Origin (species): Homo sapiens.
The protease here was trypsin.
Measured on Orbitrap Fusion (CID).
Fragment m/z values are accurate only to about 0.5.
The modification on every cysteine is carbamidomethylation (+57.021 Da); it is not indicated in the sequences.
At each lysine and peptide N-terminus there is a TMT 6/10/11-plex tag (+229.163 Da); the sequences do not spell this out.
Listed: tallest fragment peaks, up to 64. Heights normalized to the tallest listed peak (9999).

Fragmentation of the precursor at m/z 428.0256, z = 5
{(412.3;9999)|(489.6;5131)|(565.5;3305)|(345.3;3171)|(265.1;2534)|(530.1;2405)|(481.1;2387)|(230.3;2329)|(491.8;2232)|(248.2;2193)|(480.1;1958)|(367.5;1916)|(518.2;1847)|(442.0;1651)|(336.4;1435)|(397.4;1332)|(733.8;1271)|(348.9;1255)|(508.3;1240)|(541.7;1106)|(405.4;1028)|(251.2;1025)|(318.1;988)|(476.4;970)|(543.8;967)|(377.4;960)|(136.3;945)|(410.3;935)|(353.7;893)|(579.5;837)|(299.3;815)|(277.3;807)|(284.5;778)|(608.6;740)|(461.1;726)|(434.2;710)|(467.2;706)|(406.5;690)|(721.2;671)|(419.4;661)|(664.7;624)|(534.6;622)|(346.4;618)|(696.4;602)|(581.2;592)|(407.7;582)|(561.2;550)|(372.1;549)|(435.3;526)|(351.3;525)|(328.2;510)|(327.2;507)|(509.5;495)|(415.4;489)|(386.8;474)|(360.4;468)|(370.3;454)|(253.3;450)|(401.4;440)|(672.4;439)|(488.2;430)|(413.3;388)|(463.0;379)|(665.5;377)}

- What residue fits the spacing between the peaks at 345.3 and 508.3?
  The residue matching the gap of 163.0 is tyrosine (Y), residue mass 163.1.

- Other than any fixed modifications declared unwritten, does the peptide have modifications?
  No modification to report.

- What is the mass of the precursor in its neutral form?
  Take the m/z, subtract 1.00728, multiply what remains by 5, and you get 2135.092 Da.

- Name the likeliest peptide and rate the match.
  HAEEPWVHLHYYGLR
How sure: secure, 99%

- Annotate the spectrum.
  b10^3+ 489.6
y3 345.3
y8^2+ 530.1
b1 367.5
y5^2+ 336.4
b5^2+ 397.4
b10^2+ 733.8
b4^2+ 348.9
y4 508.3
imm(Y) 136.3
a2 410.3
y9^2+ 579.5
b8^2+ 608.6
y11^2+ 721.2
b4 696.4
y4 13C 509.5
y10^2+ 672.4

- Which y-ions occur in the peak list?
  y3, y4, y5, y8, y9, y10 and y11.

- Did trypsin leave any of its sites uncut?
  Zero.

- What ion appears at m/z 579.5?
  The signal at m/z 579.5 is annotated y9^2+: the last 9 residues (VHLHYYGLR), charge 2+.

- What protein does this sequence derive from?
  DNA-directed RNA polymerase III subunit RPC5 (POLR3E, Q9NVU0), residues 200 to 214.